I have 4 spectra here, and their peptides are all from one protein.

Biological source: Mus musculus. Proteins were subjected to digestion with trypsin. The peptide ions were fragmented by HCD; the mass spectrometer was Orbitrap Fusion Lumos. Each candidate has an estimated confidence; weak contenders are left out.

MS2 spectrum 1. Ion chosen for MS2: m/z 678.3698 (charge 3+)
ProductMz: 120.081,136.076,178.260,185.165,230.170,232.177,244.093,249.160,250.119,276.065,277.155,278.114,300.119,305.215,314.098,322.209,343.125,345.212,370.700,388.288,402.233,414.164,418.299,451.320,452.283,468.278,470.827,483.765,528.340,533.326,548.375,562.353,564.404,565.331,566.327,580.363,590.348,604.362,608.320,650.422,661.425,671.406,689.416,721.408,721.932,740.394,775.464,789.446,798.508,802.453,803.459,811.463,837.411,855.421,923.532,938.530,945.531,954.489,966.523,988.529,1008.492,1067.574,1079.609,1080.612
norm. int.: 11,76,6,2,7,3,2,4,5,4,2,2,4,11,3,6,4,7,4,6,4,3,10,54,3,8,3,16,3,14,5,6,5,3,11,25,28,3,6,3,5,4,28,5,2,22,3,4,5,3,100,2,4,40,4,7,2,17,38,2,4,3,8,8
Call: (tmtpro)-IDGVNYLVDC(cam)EK(tmtpro) (almost certain)
Peak identities:
- immonium Y, 136.076
- internal YL-28, 249.160
- internal NY-28, 250.119
- internal DC(cam), 276.065
- internal YL, 277.155
- internal NY, 278.114
- whole tag, 305.215
- y3^2+, 370.700
- b1, 418.299
- y1, 451.320
- b2, 533.326
- a3, 562.353
- y2, 580.363
- b3, 590.348
- a4, 661.425
- b4-18, 671.406
- b4, 689.416
- y3, 740.394
- a5, 775.464
- b5, 803.459
- y4-18, 837.411
- y4, 855.421
- a6, 938.530
- y5, 954.489
- b6, 966.523
- y6, 1067.574
- b7, 1079.609
- b7 isotope, 1080.612

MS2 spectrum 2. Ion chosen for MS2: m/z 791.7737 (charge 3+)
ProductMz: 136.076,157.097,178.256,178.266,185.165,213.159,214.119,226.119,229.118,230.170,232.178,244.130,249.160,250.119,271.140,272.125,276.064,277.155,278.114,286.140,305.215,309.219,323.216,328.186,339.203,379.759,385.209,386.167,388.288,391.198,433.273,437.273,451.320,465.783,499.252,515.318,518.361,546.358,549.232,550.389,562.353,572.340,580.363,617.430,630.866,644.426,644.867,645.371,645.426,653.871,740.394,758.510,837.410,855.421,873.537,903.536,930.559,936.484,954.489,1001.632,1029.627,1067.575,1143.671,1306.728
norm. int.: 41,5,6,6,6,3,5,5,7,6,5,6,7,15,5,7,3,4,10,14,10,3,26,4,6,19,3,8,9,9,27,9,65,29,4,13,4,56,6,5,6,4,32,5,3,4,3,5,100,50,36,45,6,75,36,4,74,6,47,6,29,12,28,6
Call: (tmtpro)-QIVIDGVNYLVDC(cam)EK(tmtpro) (almost certain)
Peak identities:
- immonium Y, 136.076
- internal GV, 157.097
- internal IV-28, 185.165
- internal IV, 213.159
- internal VN, 214.119
- internal ID, 229.118
- internal YL-28, 249.160
- internal NY-28, 250.119
- internal GVN, 271.140
- internal DGV, 272.125
- internal DC(cam), 276.064
- internal YL, 277.155
- internal NY, 278.114
- internal IDG, 286.140
- whole tag, 305.215
- internal VID, 328.186
- internal VIDG, 385.209
- internal DGVN, 386.167
- internal NYL, 391.198
- b1, 433.273
- y1, 451.320
- a2, 518.361
- b2, 546.358
- y2-18, 562.353
- y2, 580.363
- a3, 617.430
- b3, 645.426
- y3, 740.394
- b4, 758.510
- y4-18, 837.410
- y4, 855.421
- b5, 873.537
- b6, 930.559
- y5-18, 936.484
- y5, 954.489
- a7, 1001.632
- b7, 1029.627
- y6, 1067.575
- b8, 1143.671
- b9, 1306.728

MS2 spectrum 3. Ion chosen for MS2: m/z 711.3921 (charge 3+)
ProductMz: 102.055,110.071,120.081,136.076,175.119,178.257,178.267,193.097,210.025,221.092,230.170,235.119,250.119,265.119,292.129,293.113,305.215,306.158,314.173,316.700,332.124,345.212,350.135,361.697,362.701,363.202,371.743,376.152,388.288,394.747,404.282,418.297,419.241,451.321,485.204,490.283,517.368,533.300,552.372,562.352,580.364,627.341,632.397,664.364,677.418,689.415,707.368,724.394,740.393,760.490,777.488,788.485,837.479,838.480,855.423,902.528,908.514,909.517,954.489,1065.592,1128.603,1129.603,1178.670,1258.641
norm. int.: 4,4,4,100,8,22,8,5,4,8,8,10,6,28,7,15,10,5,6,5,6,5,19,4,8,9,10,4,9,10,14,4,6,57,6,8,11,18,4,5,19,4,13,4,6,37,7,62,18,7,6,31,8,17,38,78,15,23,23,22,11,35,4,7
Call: (tmtpro)-VIDGVNYLVDC(cam)EK(tmtpro) (almost certain)
Peak identities:
- immonium E, 102.055
- immonium Y, 136.076
- whole tag, 305.215
- y3-18^2+, 361.697
- b1, 404.282
- y1, 451.321
- b2, 517.368
- y2-18, 562.352
- y2, 580.364
- b3, 632.397
- b4, 689.415
- y3, 740.393
- a5, 760.490
- b5, 788.485
- y4, 855.423
- b6, 902.528
- y5, 954.489
- b7, 1065.592
- b8, 1178.670

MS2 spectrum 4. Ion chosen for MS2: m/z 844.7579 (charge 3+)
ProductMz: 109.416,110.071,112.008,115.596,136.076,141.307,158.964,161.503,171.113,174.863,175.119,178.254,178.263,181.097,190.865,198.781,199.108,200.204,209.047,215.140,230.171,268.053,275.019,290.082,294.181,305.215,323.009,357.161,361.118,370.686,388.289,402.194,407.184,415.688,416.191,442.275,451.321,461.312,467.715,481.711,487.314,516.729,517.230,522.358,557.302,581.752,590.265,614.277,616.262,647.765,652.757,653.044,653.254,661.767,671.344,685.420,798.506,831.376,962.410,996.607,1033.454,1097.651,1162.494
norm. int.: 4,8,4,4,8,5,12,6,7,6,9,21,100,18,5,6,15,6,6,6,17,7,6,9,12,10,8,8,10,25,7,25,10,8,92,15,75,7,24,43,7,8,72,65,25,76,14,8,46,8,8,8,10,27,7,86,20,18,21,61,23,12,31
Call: (tmtpro)-HN(deam)NC(cam)MAEC(cam)LTPTIYAK(tmtpro) (highly likely)
Peak identities:
- immonium H, 110.071
- immonium Y, 136.076
- internal TP-28, 171.113
- internal TP-18, 181.097
- internal TP, 199.108
- internal LT, 215.140
- internal EC(cam), 290.082
- whole tag, 305.215
- internal AEC(cam), 361.118
- b4-18^2+, 407.184
- b4^2+, 416.191
- b1, 442.275
- y1, 451.321
- b5^2+, 481.711
- b6^2+, 517.230
- y2, 522.358
- b2, 557.302
- b7^2+, 581.752
- b8-18^2+, 652.757
- b8-17^2+, 653.254
- b8^2+, 661.767
- b3, 671.344
- y3, 685.420
- y4, 798.506
- b4, 831.376
- b5, 962.410
- y6, 996.607
- b6, 1033.454
- y7, 1097.651
- b7, 1162.494

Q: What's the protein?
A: Creatine kinase S-type, mitochondrial (Ckmt2, Q6P8J7).

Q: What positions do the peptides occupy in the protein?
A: HNNCMAECLTPTIYAK (60-75), QIVIDGVNYLVDCEK (385-399), VIDGVNYLVDCEK (387-399), IDGVNYLVDCEK (388-399).

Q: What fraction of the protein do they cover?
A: The coverage comes to 31 of 419 residues, or 7%.